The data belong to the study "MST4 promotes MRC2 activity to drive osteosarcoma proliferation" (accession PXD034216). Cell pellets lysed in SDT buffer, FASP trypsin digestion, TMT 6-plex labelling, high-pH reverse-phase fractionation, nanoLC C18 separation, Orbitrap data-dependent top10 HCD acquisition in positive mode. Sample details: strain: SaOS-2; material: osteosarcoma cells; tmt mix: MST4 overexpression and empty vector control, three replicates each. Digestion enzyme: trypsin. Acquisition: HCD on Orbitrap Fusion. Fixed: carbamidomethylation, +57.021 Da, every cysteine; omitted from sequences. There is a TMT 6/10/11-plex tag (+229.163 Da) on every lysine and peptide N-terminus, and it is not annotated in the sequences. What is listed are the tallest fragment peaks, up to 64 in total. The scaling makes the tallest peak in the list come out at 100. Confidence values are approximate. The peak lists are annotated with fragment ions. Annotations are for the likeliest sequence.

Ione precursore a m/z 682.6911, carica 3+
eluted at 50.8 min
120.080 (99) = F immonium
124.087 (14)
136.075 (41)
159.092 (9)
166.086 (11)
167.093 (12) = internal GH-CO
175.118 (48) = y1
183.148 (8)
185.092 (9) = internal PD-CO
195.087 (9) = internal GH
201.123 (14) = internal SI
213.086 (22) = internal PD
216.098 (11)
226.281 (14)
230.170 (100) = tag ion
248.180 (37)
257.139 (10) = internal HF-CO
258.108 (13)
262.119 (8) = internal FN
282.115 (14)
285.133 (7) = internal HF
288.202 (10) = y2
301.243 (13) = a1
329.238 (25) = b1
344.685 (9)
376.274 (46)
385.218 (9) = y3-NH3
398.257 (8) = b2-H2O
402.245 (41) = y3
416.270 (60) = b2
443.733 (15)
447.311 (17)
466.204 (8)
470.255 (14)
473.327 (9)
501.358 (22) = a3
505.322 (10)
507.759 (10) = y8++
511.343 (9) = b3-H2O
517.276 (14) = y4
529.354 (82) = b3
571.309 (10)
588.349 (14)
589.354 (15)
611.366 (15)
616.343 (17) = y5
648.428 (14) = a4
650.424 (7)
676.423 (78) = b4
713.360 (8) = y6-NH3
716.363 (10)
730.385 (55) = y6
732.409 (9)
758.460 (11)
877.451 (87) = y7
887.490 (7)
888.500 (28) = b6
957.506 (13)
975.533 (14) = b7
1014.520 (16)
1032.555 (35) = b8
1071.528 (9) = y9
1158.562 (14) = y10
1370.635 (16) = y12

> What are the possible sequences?
VSIFPDSGHFNVDNIR [almost certain, 99%]

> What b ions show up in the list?
b1, b2, b3, b4, b6, b7 and b8.

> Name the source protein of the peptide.
T-complex protein 1 subunit theta (CCT8, P50990), residues 188 to 203.

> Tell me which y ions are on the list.
y1, y2, y3, y4, y5, y6, y7, y8, y9, y10 and y12.